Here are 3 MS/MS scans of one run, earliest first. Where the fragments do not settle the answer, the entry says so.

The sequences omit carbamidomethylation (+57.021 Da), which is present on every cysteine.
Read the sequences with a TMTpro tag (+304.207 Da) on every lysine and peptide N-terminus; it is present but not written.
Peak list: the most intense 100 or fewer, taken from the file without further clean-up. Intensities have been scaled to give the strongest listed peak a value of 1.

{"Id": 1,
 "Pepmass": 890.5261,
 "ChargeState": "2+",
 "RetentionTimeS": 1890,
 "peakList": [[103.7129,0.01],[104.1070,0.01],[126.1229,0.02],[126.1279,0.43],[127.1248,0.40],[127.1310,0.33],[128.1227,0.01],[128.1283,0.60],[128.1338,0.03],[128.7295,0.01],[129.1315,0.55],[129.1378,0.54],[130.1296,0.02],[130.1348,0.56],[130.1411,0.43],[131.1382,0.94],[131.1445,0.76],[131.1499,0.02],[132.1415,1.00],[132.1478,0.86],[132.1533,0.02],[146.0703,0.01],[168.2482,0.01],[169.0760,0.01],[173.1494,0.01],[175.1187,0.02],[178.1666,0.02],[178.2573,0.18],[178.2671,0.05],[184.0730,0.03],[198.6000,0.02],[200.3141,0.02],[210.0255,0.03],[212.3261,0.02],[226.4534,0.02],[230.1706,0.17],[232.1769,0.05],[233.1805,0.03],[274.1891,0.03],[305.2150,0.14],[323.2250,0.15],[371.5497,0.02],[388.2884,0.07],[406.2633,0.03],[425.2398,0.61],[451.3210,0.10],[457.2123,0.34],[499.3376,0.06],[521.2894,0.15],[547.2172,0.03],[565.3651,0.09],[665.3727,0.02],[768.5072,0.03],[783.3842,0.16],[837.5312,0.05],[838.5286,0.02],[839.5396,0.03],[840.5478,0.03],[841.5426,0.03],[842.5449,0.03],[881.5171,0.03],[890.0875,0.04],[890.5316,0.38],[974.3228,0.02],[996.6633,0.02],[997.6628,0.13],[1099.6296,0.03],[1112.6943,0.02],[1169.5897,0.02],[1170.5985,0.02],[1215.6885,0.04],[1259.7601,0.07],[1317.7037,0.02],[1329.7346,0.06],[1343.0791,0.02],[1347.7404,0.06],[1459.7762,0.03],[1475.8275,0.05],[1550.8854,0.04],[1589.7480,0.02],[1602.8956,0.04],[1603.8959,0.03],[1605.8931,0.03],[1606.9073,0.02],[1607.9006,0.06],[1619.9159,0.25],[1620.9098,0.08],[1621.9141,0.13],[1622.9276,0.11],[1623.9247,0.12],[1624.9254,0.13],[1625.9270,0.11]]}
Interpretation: TDFDKNK
Match confidence: 0.99
Marked peaks:
126.1229 → tag reporter
126.1279 → tag reporter
127.1248 → tag reporter
127.1310 → tag reporter
128.1227 → tag reporter
128.1283 → tag reporter
128.1338 → tag reporter
129.1315 → tag reporter
129.1378 → tag reporter
130.1296 → tag reporter
130.1348 → tag reporter
130.1411 → tag reporter
131.1382 → tag reporter
131.1445 → tag reporter
131.1499 → tag reporter
132.1415 → tag reporter
132.1478 → tag reporter
132.1533 → tag reporter
305.2150 → intact tag
406.2633 → b1
451.3210 → y1
521.2894 → b2
565.3651 → y2
665.3727 → b6++
783.3842 → b4
881.5171 → precursor-H2O++
890.5316 → precursor++
997.6628 → y3
1112.6943 → y4
1215.6885 → b5
1259.7601 → y5
1329.7346 → b6

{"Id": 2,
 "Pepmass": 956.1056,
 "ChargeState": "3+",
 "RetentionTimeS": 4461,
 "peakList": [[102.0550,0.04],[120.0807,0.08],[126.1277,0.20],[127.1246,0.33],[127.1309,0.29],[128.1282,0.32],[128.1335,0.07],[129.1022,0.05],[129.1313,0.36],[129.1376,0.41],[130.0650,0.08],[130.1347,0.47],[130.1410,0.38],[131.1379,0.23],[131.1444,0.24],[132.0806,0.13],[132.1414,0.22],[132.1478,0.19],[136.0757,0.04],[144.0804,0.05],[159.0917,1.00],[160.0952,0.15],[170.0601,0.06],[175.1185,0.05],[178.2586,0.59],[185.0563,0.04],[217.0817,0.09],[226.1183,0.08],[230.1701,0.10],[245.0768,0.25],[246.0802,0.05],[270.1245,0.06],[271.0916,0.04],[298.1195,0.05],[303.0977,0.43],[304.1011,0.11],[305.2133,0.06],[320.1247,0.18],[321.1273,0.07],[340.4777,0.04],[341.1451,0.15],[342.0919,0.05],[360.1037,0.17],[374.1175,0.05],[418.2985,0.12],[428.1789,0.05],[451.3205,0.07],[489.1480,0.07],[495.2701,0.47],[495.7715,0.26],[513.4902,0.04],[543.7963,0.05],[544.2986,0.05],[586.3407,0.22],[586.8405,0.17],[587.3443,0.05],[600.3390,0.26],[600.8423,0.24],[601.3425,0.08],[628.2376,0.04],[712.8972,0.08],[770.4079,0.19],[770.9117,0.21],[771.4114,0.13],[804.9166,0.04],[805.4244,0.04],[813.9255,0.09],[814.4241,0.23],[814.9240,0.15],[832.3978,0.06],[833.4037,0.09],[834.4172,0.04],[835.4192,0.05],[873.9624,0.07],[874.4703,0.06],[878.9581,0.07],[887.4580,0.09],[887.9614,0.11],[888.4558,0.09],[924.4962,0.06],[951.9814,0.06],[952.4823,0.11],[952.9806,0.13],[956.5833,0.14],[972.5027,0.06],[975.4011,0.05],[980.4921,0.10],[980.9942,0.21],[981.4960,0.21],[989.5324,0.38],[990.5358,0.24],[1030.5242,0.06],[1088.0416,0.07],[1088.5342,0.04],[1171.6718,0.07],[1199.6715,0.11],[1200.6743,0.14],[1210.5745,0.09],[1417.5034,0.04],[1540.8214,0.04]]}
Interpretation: LGNREDPLPQDSFEGVDEDEWD
Match confidence: 0.99
Marked peaks:
102.0550 → imm. E
120.0807 → imm. F
126.1277 → tag reporter
127.1246 → tag reporter
127.1309 → tag reporter
128.1282 → tag reporter
128.1335 → tag reporter
129.1313 → tag reporter
129.1376 → tag reporter
130.1347 → tag reporter
130.1410 → tag reporter
131.1379 → tag reporter
131.1444 → tag reporter
132.1414 → tag reporter
132.1478 → tag reporter
159.0917 → imm. W
160.0952 → imm. W isotope
217.0817 → int ED-CO
226.1183 → int PQ
245.0768 → int ED
246.0802 → int ED isotope
305.2133 → intact tag
320.1247 → y2
321.1273 → y2 isotope
341.1451 → int PQD
342.0919 → int DED-H2O
360.1037 → int DED
374.1175 → int EDE
418.2985 → b1
428.1789 → int PQDS
489.1480 → int DEDE
495.2701 → b6++
495.7715 → b6++ isotope
543.7963 → b7++
544.2986 → b7++ isotope
600.3390 → b8++
600.8423 → b8++ isotope
601.3425 → b8++ 2nd isotope
712.8972 → b10++
770.4079 → b11++
770.9117 → b11++ isotope
771.4114 → b11++ 2nd isotope
804.9166 → b12-H2O++
805.4244 → b12-H2O++ isotope
813.9255 → b12++
887.4580 → b13++
887.9614 → b13++ isotope
888.4558 → b13++ 2nd isotope
951.9814 → b14++
952.4823 → b14++ isotope
952.9806 → b14++ 2nd isotope
972.5027 → b6-NH3
980.4921 → b15++
980.9942 → b15++ isotope
981.4960 → b15++ 2nd isotope
989.5324 → b6
990.5358 → b6 isotope
1171.6718 → a8
1199.6715 → b8
1200.6743 → b8 isotope

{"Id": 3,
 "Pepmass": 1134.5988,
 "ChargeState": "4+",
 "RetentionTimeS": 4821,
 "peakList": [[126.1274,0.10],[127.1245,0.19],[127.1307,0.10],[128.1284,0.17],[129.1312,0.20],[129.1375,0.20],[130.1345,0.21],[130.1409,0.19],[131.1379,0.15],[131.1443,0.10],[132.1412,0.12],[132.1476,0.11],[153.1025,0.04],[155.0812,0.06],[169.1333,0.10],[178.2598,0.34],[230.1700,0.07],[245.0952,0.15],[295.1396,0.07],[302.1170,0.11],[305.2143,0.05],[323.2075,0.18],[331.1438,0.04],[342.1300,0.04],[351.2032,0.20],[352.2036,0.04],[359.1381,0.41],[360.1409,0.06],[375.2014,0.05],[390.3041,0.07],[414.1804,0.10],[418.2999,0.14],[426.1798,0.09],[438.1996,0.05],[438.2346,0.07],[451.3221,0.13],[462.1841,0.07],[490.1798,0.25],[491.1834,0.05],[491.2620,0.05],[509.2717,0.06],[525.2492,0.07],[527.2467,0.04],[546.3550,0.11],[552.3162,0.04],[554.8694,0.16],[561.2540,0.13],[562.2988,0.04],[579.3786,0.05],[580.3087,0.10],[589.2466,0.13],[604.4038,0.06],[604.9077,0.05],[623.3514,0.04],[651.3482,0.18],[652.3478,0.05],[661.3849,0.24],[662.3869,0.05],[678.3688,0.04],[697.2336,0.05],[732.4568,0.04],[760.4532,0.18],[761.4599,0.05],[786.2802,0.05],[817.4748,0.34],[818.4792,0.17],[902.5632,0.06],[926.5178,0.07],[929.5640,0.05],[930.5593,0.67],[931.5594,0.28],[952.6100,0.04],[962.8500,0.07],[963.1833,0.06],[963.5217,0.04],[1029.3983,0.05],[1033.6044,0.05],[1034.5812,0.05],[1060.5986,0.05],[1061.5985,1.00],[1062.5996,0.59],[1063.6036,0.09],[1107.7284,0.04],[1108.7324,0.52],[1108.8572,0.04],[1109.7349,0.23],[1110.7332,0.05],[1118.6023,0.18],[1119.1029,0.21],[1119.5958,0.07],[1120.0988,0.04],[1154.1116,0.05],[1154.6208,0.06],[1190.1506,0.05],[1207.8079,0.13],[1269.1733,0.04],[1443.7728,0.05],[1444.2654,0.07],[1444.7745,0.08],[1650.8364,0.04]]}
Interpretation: IQDVGLMPMGGM[Oxidation]VPGPVSAAAPASEAAEEEDVPKQK
Match confidence: 0.55
Other candidates: IQDVGLMPM[Oxidation]GGMVPGPVSAAAPASEAAEEEDVPKQK 0.40
These differ only in where the modification sits.
Marked peaks for the first candidate:
126.1274 → tag reporter
127.1245 → tag reporter
127.1307 → tag reporter
128.1284 → tag reporter
129.1312 → tag reporter
129.1375 → tag reporter
130.1345 → tag reporter
130.1409 → tag reporter
131.1379 → tag reporter
131.1443 → tag reporter
132.1412 → tag reporter
132.1476 → tag reporter
155.0812 → int PG
305.2143 → intact tag
351.2032 → int VPGP
352.2036 → int VPGP isotope
360.1409 → int MPM
390.3041 → a1
418.2999 → b1
438.2346 → int PGPVS
451.3221 → y1
490.1798 → int PMGGM[Oxidation]
491.1834 → int PMGGM[Oxidation] isotope
509.2717 → int PGPVSA
527.2467 → int PASEAA
546.3550 → b2
554.8694 → y4++
579.3786 → y2
589.2466 → int PMGGM[Oxidation]V
604.4038 → y5++
604.9077 → y5++ isotope
661.3849 → b3
662.3869 → b3 isotope
732.4568 → a4
760.4532 → b4
761.4599 → b4 isotope
817.4748 → b5
818.4792 → b5 isotope
902.5632 → a6
926.5178 → y11++
930.5593 → b6
931.5594 → b6 isotope
962.8500 → y23+++
963.1833 → y23+++ isotope
963.5217 → y23+++ 2nd isotope
1033.6044 → a7
1061.5985 → b7
1062.5996 → b7 isotope
1063.6036 → b7 2nd isotope
1108.7324 → y4
1109.7349 → y4 isotope
1110.7332 → y4 2nd isotope
1118.6023 → y15++
1119.1029 → y15++ isotope
1119.5958 → y15++ 2nd isotope
1120.0988 → y15++ 3rd isotope
1154.1116 → y16++
1154.6208 → y16++ isotope
1207.8079 → y5
1443.7728 → y23++
1444.2654 → y23++ isotope
1444.7745 → y23++ 2nd isotope

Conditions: Organism(s): Mus musculus. Recorded for this sample: material: heart. The sample was digested using trypsin. Peptides were fragmented with HCD and the spectra were recorded on Orbitrap Fusion Lumos.